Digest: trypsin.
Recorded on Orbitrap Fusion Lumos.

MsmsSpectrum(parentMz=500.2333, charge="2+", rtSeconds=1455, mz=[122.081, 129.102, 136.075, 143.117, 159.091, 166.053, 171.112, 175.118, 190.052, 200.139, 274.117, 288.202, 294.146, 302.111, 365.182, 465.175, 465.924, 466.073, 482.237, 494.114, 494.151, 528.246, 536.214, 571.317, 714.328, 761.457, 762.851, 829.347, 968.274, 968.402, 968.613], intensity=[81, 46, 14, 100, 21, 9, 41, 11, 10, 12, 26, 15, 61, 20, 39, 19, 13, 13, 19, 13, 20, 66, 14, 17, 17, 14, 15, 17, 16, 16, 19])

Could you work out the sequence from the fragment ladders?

The precursor's neutral mass is 998.452 Da, given m/z 500.2333 and charge 2+.

y ions read from the C-terminal end; the starting point is water plus a proton (19.018):
y1 166.053: +147.035 = M(+15.99)
y2 294.146: +128.093 = K
y3 365.182: +71.036 = A
y4 528.246: +163.064 = Y
y5 714.328: +186.082 = W
y6 829.347: +115.019 = D
From the last y ion to the intact peptide (MH+): 170.11 = a gap that may be A + V, or G + L/I (this step gives no order)

These steps get as far as <170.11>DWYAKM(ox), leaving the gaps open.

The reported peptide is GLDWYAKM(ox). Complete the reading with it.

170.11 = GL (calculated 170.106)
The whole peptide comes to 998.453 Da, against 998.452 measured.

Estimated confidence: very strong
Identified fragments: 166.053 [y1], 294.146 [y2], 365.182 [y3], 528.246 [y4], 714.328 [y5], 829.347 [y6], 171.112 [b2], 143.117 [a2], 200.139 [internal AK], 274.117 [internal DW-CO], 302.111 [internal DW], 465.175 [internal DWY], 536.214 [internal DWYA], 136.075 [imm Y], 159.091 [imm W]